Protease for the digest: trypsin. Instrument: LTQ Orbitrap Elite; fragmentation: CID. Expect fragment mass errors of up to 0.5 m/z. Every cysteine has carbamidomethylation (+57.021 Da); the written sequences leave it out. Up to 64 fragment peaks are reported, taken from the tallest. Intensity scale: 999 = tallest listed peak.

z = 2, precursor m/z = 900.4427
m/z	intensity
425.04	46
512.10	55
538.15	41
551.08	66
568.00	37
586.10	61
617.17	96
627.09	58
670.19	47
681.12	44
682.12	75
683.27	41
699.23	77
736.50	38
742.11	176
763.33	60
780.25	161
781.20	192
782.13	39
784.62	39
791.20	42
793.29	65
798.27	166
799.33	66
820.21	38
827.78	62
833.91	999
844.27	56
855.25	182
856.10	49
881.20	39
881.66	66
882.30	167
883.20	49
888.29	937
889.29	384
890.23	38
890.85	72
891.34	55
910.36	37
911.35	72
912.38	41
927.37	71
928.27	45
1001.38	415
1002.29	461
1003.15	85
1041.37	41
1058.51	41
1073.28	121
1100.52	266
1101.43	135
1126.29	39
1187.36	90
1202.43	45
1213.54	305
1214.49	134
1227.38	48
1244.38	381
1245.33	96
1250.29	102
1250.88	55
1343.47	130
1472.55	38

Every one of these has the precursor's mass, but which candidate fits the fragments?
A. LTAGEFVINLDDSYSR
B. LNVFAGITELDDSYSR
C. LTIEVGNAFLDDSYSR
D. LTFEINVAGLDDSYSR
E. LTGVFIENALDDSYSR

LTIEVGNAFLDDSYSR, candidate C. Matched fragment ions of the b and y series: 8 for A, 7 for B, 16 for C, 10 for D and 8 for E.

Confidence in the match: 99%
Peak identities:
m/z 425.04: y(3)
m/z 512.10: y(4)
m/z 538.15: b(5)-H2O
m/z 627.09: y(5)
m/z 699.23: a(7)
m/z 742.11: y(6)
m/z 780.25: b(8)-H2O
m/z 781.20: b(8)-NH3
m/z 782.13: b(8)-NH3+i
m/z 793.29: y(14)(2+)
m/z 798.27: b(8)
m/z 799.33: b(8)+i
m/z 855.25: y(7)
m/z 856.10: y(7)+i
m/z 891.34: parent-H2O(2+)
m/z 927.37: b(9)-H2O
m/z 1002.29: y(8)
m/z 1003.15: y(8)+i
m/z 1041.37: b(10)-NH3
m/z 1058.51: b(10)
m/z 1073.28: y(9)
m/z 1187.36: y(10)
m/z 1227.38: y(11)-NH3
m/z 1244.38: y(11)
m/z 1245.33: y(11)+i
m/z 1343.47: y(12)
m/z 1472.55: y(13)